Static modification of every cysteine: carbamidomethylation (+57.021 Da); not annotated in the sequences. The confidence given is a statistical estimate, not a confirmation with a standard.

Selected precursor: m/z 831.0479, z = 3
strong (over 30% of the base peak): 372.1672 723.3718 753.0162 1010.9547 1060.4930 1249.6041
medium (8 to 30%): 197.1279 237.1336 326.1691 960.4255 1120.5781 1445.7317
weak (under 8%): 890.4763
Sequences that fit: {"YAHVTFFFSGGREEPFEGEER": "60%", "none of these": "40%"}
Precursor neutral mass: 2490.122 Da
Marked peaks: 237.1336 is int HV, 372.1672 is b3, 753.0162 is y19+++, 960.4255 is y16++, 1010.9547 is y17++, 1060.4930 is y18++

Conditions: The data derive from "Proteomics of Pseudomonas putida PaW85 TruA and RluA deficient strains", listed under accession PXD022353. Sample from Pseudomonas putida KT2440. Sample conditions: strain: PaW85 (KT2440 isogenic); material: whole cells; genotype: wild type; medium: M9 glucose + casamino acids; time: mid-log phase. The sample was digested using trypsin. Measured on LTQ Orbitrap XL.